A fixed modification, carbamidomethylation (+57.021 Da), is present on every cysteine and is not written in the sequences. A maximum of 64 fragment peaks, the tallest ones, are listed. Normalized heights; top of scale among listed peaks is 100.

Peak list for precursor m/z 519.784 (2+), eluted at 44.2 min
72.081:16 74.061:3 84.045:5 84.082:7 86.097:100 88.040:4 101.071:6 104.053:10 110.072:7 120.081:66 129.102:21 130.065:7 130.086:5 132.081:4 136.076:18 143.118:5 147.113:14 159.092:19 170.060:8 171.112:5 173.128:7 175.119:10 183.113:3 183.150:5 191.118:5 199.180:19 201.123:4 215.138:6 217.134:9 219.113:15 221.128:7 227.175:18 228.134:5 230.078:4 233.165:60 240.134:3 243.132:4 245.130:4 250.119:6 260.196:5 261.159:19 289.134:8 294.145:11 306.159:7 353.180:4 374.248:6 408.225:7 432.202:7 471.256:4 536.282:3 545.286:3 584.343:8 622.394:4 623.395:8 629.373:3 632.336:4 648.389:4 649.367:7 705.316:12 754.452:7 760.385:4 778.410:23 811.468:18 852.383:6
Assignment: FIELQFNK
Confidence: almost certain
Mods: none | Formula: C50H75N11O13 | Calculated monoisotopic mass: 1037.5546 Da | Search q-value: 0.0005 | Protein match: Dilute class unconventional myosin (PSYICH_LOCUS10369, A0A9P0CVF7)
Marked peaks:
m/z 84.045: E-H2O immonium
m/z 84.082: K-NH3 immonium
m/z 86.097: L/I immonium
m/z 101.071: Q immonium
m/z 120.081: F immonium
m/z 129.102: y1-H2O
m/z 130.086: y1-NH3
m/z 147.113: y1
m/z 215.138: internal-IE-CO
m/z 233.165: a2
m/z 243.132: internal-IE
m/z 261.159: b2
m/z 408.225: y3
m/z 536.282: y4
m/z 632.336: y5-NH3
m/z 649.367: y5
m/z 778.410: b6

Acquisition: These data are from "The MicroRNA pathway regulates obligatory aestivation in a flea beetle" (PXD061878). The sample material stems from Psylliodes chrysocephalus. Conditions of this sample: material: whole body, adult females (pool of 4). Digested with trypsin. Mass spectrometer Q Exactive, fragmentation HCD.